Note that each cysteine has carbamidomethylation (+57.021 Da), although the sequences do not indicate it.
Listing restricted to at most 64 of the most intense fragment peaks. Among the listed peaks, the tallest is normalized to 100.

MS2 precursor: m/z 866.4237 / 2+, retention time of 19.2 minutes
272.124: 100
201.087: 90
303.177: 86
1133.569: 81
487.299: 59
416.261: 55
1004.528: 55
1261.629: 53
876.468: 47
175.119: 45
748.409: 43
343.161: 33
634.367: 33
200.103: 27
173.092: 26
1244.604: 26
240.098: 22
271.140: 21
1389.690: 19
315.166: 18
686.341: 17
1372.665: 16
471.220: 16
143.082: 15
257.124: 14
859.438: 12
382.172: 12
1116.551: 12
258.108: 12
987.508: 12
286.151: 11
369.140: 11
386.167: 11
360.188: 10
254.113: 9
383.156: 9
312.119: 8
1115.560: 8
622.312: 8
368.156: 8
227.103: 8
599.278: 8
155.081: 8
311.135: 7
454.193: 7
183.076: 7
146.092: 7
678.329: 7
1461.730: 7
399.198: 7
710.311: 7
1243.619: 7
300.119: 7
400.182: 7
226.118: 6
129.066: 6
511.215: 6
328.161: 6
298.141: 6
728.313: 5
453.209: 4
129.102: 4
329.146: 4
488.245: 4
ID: AEAAQQEQQNFAIQR (confidence 99%)
Calculated mass: 1730.8336 Da
Precursor mass error: -0.4 ppm
Backbone bonds with an ion: 13 of 14
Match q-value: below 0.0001
Taxon: Aliivibrio salmonicida
Precursor neutral mass: 1730.833 Da
Order not shown by the fragments: A1-E2
Fragment matches: 143.082 is int AA, 173.092 is a2, 175.119 is y1, 183.076 is b2-H2O, 200.103 is int AQ, 201.087 is b2, 240.098 is int QE-H2O, 254.113 is b3-H2O, 257.124 is int QQ, 258.108 is int QE, 271.140 is int AAQ, 272.124 is b3, 286.151 is y2-NH3, 303.177 is y2, 315.166 is a4, 328.161 is int AQQ, 343.161 is b4, 368.156 is int QQE-H2O, 386.167 is int QQE, 399.198 is int AAQQ, 400.182 is int EAAQ, 416.261 is y3, 453.209 is b5-H2O, 454.193 is b5-NH3, 471.220 is b5, 487.299 is y4, 599.278 is b6, 622.312 is y10-H2O++, 634.367 is y5, 686.341 is y11-H2O++, 710.311 is b7-H2O, 748.409 is y6, 859.438 is y7-NH3, 876.468 is y7, 987.508 is y8-NH3, 1004.528 is y8, 1115.560 is y9-H2O, 1116.551 is y9-NH3, 1133.569 is y9, 1243.619 is y10-H2O, 1244.604 is y10-NH3, 1261.629 is y10, 1372.665 is y11-NH3, 1389.690 is y11

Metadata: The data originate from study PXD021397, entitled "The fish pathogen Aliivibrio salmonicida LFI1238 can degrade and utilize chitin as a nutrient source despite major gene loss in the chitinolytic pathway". Organism: Aliivibrio salmonicida LFI1238. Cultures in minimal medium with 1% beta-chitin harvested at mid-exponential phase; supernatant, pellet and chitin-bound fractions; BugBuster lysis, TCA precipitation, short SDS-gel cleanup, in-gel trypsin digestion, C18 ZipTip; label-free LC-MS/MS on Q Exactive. The sample: strain: LFI1238; medium: minimal medium with 1% beta-chitin as sole carbon source; time: mid-exponential phase. The enzyme used for digestion was trypsin. Run on Q Exactive, fragmented with HCD.